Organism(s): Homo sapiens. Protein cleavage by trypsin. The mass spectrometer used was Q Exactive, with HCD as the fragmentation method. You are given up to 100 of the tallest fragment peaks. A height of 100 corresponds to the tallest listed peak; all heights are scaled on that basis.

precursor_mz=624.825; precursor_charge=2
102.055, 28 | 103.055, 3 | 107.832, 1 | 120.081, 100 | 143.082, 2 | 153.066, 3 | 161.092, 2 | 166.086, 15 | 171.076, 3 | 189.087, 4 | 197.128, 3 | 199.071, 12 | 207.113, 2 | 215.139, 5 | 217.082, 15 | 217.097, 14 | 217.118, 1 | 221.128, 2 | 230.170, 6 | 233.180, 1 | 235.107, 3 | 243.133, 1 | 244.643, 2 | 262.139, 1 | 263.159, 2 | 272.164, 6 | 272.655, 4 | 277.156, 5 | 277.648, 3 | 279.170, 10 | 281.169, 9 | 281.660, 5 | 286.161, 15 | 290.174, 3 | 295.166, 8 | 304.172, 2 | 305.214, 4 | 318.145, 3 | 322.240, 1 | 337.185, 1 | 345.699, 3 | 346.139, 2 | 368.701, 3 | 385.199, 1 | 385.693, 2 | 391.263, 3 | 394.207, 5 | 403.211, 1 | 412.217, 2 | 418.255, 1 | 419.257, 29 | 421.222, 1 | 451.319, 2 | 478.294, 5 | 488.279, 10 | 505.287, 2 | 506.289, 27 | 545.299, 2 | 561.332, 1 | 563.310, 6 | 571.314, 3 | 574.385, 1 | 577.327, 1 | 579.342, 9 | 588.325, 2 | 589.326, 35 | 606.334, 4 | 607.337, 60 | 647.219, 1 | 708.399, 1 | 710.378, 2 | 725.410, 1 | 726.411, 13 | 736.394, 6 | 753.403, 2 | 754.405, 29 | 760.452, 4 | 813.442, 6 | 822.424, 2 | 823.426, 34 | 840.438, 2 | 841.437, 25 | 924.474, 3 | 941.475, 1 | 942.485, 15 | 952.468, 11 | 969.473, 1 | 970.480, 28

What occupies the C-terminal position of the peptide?
F = phenylalanine.

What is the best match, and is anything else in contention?
(tmtpro)-NSTFSEIF - very high

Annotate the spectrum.
102.055 immonium E; 120.081 immonium F; 161.092 int ST-CO; 166.086 y1; 171.076 int ST-H2O; 189.087 int ST; 199.071 int SE-H2O; 207.113 int FS-CO; 215.139 int EI-CO; 217.082 int SE; 217.097 int FS-H2O; 235.107 int FS; 243.133 int EI; 279.170 y2; 305.214 cleaved tag; 391.263 a1; 419.257 b1; 478.294 a2; 488.279 b2-H2O; 506.289 b2; 579.342 a3; 589.326 b3-H2O; 607.337 b3; 726.411 a4; 736.394 b4-H2O; 754.405 b4; 813.442 a5; 823.426 b5-H2O; 841.437 b5; 942.485 a6; 952.468 b6-H2O; 970.480 b6